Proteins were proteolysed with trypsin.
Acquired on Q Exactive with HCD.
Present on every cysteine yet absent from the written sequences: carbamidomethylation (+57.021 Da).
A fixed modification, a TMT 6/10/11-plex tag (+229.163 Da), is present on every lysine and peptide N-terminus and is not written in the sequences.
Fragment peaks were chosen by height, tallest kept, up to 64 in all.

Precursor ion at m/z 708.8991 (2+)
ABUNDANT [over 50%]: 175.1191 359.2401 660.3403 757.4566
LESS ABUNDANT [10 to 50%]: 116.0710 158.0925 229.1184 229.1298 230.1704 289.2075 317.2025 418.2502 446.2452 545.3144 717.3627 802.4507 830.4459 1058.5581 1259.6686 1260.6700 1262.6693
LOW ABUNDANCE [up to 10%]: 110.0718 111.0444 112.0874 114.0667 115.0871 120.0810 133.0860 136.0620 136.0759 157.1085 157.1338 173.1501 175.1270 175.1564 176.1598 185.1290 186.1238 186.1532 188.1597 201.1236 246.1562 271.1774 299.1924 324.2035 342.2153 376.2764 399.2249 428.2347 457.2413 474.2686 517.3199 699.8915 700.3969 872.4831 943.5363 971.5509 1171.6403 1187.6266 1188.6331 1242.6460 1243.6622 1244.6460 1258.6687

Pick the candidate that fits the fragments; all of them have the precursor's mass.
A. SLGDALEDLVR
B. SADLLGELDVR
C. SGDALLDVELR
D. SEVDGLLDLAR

The answer is D. Matched b and y ions by option: 2 for A, 2 for B, 2 for C and 16 for D.

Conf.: almost certain
Fragment matches:
ion	m/z
y3	359.2401
y1	175.1191
b4	660.3403
y7	757.4566
intact tag	230.1704
b2	446.2452
b5	717.3627
b8	1058.5581
b6	830.4459
y1-NH3	158.0925
b1	317.2025
y2-NH3	229.1298
b3	545.3144
a6	802.4507
a1	289.2075
a2	418.2502
internal-EV	229.1184
Imm-R-NH3	112.0874
b7	943.5363
y3-NH3	342.2153
internal-LA-CO	157.1338
y2	246.1562
y9	971.5509
y8	872.4831
a3	517.3199
y4	474.2686
internal-LA	185.1290
internal-EV-CO	201.1236
internal-DGLL	399.2249
y4-NH3	457.2413
p-H2O²⁺ 13C	700.3969
p-H2O²⁺	699.8915
b9	1171.6403
y1-H2O	157.1085
b2-H2O	428.2347